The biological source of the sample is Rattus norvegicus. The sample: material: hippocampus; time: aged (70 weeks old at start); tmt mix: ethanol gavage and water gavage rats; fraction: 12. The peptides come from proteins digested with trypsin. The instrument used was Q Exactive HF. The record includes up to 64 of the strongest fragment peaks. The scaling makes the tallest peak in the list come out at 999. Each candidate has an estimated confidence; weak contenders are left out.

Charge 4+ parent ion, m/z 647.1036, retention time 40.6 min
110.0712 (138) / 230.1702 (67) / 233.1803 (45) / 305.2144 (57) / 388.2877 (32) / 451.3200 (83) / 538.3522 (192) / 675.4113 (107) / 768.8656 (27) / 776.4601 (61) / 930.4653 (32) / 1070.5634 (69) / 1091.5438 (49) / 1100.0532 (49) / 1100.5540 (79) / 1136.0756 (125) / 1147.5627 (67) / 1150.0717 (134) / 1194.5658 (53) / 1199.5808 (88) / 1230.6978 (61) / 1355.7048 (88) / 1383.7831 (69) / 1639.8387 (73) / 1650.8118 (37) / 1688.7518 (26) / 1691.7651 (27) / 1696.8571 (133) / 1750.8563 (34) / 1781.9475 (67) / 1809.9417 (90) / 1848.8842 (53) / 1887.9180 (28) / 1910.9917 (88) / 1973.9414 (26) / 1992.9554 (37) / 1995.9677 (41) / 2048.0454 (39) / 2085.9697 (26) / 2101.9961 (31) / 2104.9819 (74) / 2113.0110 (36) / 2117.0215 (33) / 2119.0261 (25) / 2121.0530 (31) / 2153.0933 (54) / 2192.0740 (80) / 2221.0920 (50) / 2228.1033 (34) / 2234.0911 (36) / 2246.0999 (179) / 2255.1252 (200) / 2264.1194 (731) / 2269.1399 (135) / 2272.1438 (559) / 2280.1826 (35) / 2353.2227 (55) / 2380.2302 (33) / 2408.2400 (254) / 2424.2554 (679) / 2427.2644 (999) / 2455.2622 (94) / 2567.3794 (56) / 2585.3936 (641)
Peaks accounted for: nothing assigned
ID: unidentified
Precursor neutral mass: 2584.385 Da